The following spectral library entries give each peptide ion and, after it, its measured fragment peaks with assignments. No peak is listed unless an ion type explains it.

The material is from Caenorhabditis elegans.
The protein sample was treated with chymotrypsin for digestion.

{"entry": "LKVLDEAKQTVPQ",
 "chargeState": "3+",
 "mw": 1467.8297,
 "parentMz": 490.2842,
 "peakList": [[130.05,8,"y1-NH3"],[147.08,32,"y1"],[173.13,10,"internal TV-CO"],[200.14,3,"internal AK"],[201.12,9,"internal TV"],[217.08,4,"internal DE-CO"],[227.10,17,"y2-NH3"],[242.19,16,"b2"],[244.13,100,"y2"],[245.08,5,"internal DE"],[316.11,3,"internal DEA"],[323.25,3,"b3-H2O"],[341.26,13,"b3"],[429.20,3,"internal LDEA"],[454.34,3,"b4"],[569.37,5,"b5"],[769.45,5,"b7"],[897.54,3,"b8"],[1108.63,3,"b10-H2O"]]}
Certainty: 0.99

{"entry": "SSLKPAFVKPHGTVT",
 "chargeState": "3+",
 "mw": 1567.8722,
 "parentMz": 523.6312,
 "peakList": [[147.08,42,"a2"],[175.07,41,"b2"],[201.12,49,"y2-H2O"],[219.13,34,"y2"],[240.13,40,"internal GTV-H2O"],[258.14,22,"internal GTV"],[270.14,65,"b3-H2O"],[316.17,51,"internal PAF"],[361.20,35,"y7-H2O(2+)"],[415.23,41,"internal PAFV"],[420.24,22,"internal KPHG"],[444.26,25,"internal KPAF"],[492.26,28,"internal PHGTV"],[543.33,44,"internal PAFVK"],[584.34,70,"b6"],[593.31,20,"y6-H2O"],[596.84,22,"b11(2+)"],[611.31,50,"y6"],[731.41,88,"b7"],[739.41,31,"y7"],[830.48,28,"b8"],[838.47,26,"y8"],[1153.64,30,"y11"],[1332.74,100,"b13-H2O"],[1350.75,72,"b13"]]}
Certainty: 0.99

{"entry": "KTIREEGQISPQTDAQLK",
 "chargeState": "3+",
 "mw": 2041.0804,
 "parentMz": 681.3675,
 "peakList": [[157.10,3,"internal SP-CO"],[185.09,3,"internal SP"],[200.10,3,"internal AQ"],[215.14,2,"internal TI"],[226.12,11,"internal PQ"],[260.20,7,"y2"],[315.13,3,"internal EGQ"],[327.17,4,"internal PQT"],[370.24,3,"y3-H2O"],[388.26,4,"y3"],[416.18,5,"internal QTDA"],[442.19,9,"internal PQTD"],[459.29,15,"y4"],[462.75,5,"b8-H2O(2+)"],[494.26,3,"y9(2+)"],[499.34,3,"b4"],[513.23,5,"internal PQTDA"],[574.32,6,"y5"],[641.29,9,"internal PQTDAQ"],[726.38,3,"b13-NH3(2+)"],[757.42,5,"b6"],[785.42,4,"y7-H2O"],[786.40,13,"y7-NH3"],[797.41,4,"b7-NH3"],[803.43,13,"y7"],[814.44,5,"b7"],[882.47,9,"y8-H2O"],[900.48,100,"y8"],[914.51,20,"a8"],[924.49,3,"b8-H2O"],[925.48,24,"b8-NH3"],[942.50,87,"b8"],[987.51,28,"y9"],[1027.59,37,"a9"],[1055.58,15,"b9"],[1100.60,6,"y10"],[1114.62,9,"a10"],[1124.61,21,"b10-H2O"],[1142.62,22,"b10"],[1913.99,4,"y17"]]}
Certainty: 0.99